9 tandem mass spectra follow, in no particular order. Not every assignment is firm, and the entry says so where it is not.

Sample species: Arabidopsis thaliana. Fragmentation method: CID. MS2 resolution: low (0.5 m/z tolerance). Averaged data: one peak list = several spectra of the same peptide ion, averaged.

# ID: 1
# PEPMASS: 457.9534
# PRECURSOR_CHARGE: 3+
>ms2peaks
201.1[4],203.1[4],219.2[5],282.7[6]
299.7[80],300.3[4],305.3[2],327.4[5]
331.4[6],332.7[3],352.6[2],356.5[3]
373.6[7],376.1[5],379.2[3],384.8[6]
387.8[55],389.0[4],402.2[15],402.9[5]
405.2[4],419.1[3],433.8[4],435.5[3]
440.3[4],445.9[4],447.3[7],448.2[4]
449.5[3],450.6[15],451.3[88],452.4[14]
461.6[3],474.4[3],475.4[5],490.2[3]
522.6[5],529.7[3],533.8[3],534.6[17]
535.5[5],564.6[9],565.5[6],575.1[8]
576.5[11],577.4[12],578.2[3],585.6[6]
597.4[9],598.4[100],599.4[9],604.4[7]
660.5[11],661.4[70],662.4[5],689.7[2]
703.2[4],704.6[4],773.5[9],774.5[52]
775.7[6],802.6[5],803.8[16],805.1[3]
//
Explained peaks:
299.7 y2^2+
384.8 y4^2+
387.8 b5^2+
447.3 a2
451.3 y1
452.4 y1 iso1
475.4 b2
576.5 a3
598.4 y2
599.4 y2 iso1
604.4 b3
661.4 b4
662.4 b4 iso1
774.5 b5
775.7 b5 iso1
Leading candidate: [+304.2054]-GIEGLFK[+304.2054] [98%]

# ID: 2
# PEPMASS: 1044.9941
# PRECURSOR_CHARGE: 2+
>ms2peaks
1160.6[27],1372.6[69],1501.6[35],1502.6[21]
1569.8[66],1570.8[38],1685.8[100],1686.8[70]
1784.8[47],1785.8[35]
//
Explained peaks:
1160.6 b9-H2O
1372.6 y12
1501.6 y13
1502.6 y13 iso1
1569.8 b12
1570.8 b12 iso1
1685.8 y15
1686.8 y15 iso1
Leading candidate: [+304.2054]-VLAESESSAFEDQC[+57.0215]GR [90%]

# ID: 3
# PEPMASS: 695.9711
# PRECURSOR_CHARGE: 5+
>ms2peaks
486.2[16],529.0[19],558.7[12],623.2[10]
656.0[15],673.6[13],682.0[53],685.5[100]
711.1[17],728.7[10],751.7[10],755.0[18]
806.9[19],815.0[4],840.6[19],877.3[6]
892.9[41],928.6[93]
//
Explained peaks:
892.9 y14^2+
928.6 y15^2+
Leading candidate: [+304.2054]-LSTSPEENTEVEAFNSSLASLITSVNK[+304.2054] [60%]; else something else [40%]

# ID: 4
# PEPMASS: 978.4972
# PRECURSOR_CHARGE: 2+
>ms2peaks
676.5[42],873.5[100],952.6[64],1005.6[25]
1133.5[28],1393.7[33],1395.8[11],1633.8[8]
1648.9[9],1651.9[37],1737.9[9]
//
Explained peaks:
676.5 b3
873.5 y9
952.6 b5
1133.5 y11
1393.7 y13
1395.8 b10
1633.8 b13-NH3
Leading candidate: [+304.2054]-EQ[+0.9840]IFEMPTGGAAIMR [90%]

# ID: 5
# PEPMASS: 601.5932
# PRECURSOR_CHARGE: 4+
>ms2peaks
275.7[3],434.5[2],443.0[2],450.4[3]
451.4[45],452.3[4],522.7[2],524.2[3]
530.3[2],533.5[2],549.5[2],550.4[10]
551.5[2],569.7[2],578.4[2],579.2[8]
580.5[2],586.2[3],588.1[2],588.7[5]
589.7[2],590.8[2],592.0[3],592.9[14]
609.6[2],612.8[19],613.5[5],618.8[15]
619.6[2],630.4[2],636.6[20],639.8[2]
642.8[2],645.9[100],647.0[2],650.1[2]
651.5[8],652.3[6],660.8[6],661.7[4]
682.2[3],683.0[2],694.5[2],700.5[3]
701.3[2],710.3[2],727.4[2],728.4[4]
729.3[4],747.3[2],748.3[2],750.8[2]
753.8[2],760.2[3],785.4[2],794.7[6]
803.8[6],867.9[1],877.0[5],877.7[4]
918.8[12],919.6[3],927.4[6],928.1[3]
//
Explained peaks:
451.4 y1
452.3 y1 iso1
550.4 y2
551.5 y2 iso1
651.5 y3
877.0 b9^2+
918.8 b10-H2O^2+
Leading candidate: [+304.2054]-K[+304.2054]FC[+57.0215]FEPTSFTVK[+304.2054] [99%]

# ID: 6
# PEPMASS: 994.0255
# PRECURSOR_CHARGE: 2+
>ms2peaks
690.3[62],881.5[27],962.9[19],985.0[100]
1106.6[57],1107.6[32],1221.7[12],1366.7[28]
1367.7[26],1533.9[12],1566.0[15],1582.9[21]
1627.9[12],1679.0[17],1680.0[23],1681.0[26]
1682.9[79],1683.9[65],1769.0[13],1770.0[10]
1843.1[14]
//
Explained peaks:
690.3 y6
881.5 b5
985.0 p-H2O^2+
1106.6 y9
1107.6 y9 iso1
1366.7 y11
Leading candidate: [+304.2054]-TQSFLTWESLESVR [60%]; else something else [40%]

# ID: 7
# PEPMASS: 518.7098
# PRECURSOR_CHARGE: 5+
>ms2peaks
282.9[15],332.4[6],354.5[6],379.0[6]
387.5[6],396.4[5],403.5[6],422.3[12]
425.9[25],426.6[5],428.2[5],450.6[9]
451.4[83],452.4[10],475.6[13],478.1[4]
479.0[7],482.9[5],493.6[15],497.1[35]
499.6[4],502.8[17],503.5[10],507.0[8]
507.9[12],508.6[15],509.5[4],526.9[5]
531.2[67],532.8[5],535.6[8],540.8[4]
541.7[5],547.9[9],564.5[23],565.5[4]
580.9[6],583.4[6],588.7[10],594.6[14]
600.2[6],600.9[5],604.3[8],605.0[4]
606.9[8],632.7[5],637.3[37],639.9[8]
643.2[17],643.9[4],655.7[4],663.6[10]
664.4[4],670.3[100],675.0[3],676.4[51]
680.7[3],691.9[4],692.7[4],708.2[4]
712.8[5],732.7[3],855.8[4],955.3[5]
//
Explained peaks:
282.9 y2^2+
425.9 b2^2+
451.4 y1
452.4 y1 iso1
475.6 y6^2+
531.2 b4^2+
564.5 y2
565.5 y2 iso1
583.4 y8^2+
663.6 y3 or y9^2+
691.9 y10^2+
Leading candidate: [+304.2054]-K[+304.2054]LPLFGC[+57.0215]TDSAQVLK[+304.2054] [99%]

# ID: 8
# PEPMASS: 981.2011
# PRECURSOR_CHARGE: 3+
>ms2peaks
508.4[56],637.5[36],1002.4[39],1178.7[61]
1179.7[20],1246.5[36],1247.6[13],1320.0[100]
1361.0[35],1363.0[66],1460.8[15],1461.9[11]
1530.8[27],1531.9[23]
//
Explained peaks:
508.4 y2
637.5 y3
1002.4 b16-H2O^2+
1178.7 b8
1179.7 b8 iso1
1246.5 b21^2+
1530.8 b12
1531.9 b12 iso1
Leading candidate: [+304.2054]-LNAAIC[+57.0215]C[+57.0215]APALAFGTWGLLEGK[+304.2054] [60%]; else something else [40%]

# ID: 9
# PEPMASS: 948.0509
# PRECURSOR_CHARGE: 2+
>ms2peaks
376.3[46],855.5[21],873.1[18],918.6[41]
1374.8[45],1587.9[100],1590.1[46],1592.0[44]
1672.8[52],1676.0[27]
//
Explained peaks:
376.3 a1
Leading candidate: [+304.2054]-VVVELGDEIDAK[+304.2054] [60%]; else something else [40%]